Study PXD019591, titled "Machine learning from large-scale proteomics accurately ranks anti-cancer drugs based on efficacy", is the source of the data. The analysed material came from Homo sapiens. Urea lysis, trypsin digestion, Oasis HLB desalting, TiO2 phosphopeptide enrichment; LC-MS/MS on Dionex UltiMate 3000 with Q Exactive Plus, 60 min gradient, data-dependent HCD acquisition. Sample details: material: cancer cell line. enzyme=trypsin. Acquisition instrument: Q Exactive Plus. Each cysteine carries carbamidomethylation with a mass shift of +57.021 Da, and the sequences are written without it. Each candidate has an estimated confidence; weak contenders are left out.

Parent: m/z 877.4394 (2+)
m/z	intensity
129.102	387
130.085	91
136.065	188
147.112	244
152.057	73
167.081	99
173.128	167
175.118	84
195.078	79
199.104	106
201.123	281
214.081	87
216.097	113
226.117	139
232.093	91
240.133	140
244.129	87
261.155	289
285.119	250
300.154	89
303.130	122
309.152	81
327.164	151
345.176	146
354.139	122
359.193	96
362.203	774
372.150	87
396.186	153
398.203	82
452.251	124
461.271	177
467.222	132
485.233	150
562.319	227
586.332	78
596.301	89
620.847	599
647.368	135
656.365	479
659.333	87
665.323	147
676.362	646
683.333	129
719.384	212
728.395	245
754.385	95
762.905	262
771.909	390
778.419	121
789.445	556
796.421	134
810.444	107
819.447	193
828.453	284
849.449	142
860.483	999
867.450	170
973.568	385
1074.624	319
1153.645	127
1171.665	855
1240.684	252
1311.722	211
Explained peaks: [(147.112, "y1"), (261.155, "y2"), (362.203, "y3"), (461.271, "y4"), (562.319, "y5"), (676.362, "y6"), (789.445, "y7"), (860.483, "y8"), (973.568, "y9"), (1171.665, "y11"), (586.332, "y11++"), (201.123, "b2"), (345.176, "b4"), (129.102, "y1-H2O"), (130.085, "y1-NH3"), (244.129, "y2-NH3"), (659.333, "y6-NH3"), (1153.645, "y11-H2O"), (1240.684, "y12-H3PO4"), (620.847, "y12-H3PO4++"), (1311.722, "y13-H3PO4"), (656.365, "y13-H3PO4++"), (728.395, "y15-H3PO4++"), (771.909, "y16-H3PO4++"), (240.133, "b3-H2O"), (327.164, "b4-H2O"), (398.203, "b5-H2O"), (485.233, "b6-H3PO4"), (683.333, "b8-H3PO4"), (796.421, "b9-H3PO4"), (867.450, "b10-H3PO4"), (173.128, "a2"), (828.453, "parent-H3PO4++"), (214.081, "internal SGS-H2O"), (216.097, "internal NT"), (232.093, "internal SGS"), (303.130, "internal SGSA")]
Best match: ISGSAS[+79.9663]PTLAINTVTNK (99%)
Modified residues: phosphorylation on S6
Elemental formula: C71H125N20O29P
Calculated mass: 1752.8659 Da
Precursor error: -0.9 ppm
Explained intensity: 74%
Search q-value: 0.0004
Protein: Forkhead box protein J3 (FOXJ3, Q9UPW0)
Position in protein: 194-210
Residues the ladder does not order: I1-S2, G3-S4, A5-S6, P7-T8